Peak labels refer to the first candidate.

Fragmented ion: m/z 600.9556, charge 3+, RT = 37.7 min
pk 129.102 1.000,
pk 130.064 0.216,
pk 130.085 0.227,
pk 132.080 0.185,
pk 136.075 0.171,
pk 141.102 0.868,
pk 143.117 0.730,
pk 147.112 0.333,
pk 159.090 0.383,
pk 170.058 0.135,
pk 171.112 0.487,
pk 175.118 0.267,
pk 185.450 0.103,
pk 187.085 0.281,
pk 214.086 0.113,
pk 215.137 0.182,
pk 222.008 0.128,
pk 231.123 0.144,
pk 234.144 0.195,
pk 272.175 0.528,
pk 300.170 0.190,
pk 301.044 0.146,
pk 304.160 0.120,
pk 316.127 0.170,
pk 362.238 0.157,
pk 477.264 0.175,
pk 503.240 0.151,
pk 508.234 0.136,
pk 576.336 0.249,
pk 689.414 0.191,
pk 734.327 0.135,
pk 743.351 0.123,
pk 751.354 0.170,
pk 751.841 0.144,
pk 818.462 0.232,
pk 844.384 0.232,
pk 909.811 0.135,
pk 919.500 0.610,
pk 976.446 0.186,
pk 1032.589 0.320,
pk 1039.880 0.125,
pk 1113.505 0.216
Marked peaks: y1-H2O at 129.102; a2 at 272.175; imm W at 159.090; y1 at 147.112; y13 2+ at 844.384; y1-NH3 at 130.085; y9 at 1113.505; y2 at 234.144; b2 at 300.170; y8 at 976.446; y12 2+ at 751.354; y6 at 734.327
ID: LWEMKHELEENQSK, 0.99
Mods: none
Calculated mass: 1799.8512 Da
Precursor mass error: -3.5 ppm
Share of listed intensity explained: 35%
Protein match: HTH cro/C1-type domain-containing protein (NITMOv2_2949, A0A0K2GER5)
Taxon: Nitrospira moscoviensis
Observed mass: 1799.845 Da
Probably mixed in: AVLTELVDSKK [z=2] - b2 at 171.112; y3 at 362.238; y4 at 477.264; y6 at 689.414; y7 at 818.462; y8 at 919.500; y9 at 1032.589

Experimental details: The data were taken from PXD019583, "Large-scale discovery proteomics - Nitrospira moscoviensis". organism=Nitrospira moscoviensis. Conditions of this sample: run type: fraction series; strain: M-1; genome: NZ_CP011801.1; material: cells; medium: NOB mineral salts medium with nitrite; setting: membrane bioreactor, steady state; extract: soluble protein fraction, high pH reversed-phase fractionated; fraction: high pH fraction 4. enzyme=trypsin. Acquired on Q Exactive.